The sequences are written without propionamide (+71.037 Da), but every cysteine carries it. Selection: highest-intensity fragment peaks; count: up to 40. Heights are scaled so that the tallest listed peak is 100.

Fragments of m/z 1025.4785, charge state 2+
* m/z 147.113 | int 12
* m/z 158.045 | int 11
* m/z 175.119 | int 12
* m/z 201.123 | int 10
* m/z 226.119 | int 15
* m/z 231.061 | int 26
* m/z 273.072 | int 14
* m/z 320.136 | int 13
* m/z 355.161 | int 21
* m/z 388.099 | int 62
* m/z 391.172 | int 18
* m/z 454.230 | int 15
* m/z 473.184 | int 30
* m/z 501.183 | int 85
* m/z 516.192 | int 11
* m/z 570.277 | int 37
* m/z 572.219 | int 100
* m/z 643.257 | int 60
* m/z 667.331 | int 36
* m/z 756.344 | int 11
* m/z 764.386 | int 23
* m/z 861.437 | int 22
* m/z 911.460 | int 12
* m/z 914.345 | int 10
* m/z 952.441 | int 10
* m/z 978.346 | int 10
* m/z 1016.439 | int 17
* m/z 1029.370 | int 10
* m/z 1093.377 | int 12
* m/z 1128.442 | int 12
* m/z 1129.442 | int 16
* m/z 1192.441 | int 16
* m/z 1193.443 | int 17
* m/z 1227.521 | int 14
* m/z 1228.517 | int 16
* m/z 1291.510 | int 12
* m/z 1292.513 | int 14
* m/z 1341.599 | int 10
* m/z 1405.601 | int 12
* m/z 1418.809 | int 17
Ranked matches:
- EAFQPQEPDFPPPPPDLE [60%]
What each peak is:
- y5, 570.28
- y6, 667.33
- y7, 764.39
- y8, 861.44

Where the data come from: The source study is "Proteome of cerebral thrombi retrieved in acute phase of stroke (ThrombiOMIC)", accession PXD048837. organism=Homo sapiens. Experimental condition: material: cerebral thrombus; clinical group: acute ischemic stroke with large vessel occlusion; treatment: mechanical thrombectomy; extract: gel portion 130-40 kDa, in-gel tryptic digest. The digesting enzyme was trypsin. Which instrument and fragmentation? Q Exactive and HCD.